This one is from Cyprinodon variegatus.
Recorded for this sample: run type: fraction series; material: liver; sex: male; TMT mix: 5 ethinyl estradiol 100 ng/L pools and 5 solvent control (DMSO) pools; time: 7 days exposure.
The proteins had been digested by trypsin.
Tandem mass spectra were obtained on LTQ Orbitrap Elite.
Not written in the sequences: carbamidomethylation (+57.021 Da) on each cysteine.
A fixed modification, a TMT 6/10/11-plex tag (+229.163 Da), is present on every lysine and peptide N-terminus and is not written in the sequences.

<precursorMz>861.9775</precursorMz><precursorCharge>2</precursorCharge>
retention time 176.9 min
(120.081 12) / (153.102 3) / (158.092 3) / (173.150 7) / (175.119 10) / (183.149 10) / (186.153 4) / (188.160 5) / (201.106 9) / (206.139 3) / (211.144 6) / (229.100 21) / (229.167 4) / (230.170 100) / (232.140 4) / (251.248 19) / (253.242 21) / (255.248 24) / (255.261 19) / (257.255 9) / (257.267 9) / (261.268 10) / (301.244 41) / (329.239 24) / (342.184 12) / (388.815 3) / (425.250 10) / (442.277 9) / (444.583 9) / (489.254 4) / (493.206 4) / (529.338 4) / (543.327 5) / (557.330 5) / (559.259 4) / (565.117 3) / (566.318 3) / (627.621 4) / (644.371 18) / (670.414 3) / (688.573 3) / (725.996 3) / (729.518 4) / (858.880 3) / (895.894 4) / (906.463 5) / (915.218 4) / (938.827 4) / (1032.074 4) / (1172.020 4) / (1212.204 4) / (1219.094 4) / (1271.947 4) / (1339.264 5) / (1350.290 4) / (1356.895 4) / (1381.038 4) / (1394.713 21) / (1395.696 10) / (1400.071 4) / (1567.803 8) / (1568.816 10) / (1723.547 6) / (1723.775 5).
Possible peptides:
#1 VPMLFFDTTPIGR | 99%
Formula: C78[13C]4H128N17[15N]O20S
Monoisotopic mass: 1721.9378 Da
Share of listed intensity explained: 48%
Observed mass: 1721.940 Da
Identified fragments: 120.081 F immonium | 158.092 y1-17 | 175.119 y1 | 230.170 cleaved tag | 232.140 y2 | 301.244 a1 | 329.239 b1 | 342.184 int(PML) | 425.250 y4-17 | 442.277 y4 | 489.254 int(PMLF) | 529.338 a3 | 543.327 y5 | 557.330 b3 | 644.371 y6 | 670.414 b4 | 906.463 y8 | 1394.713 y12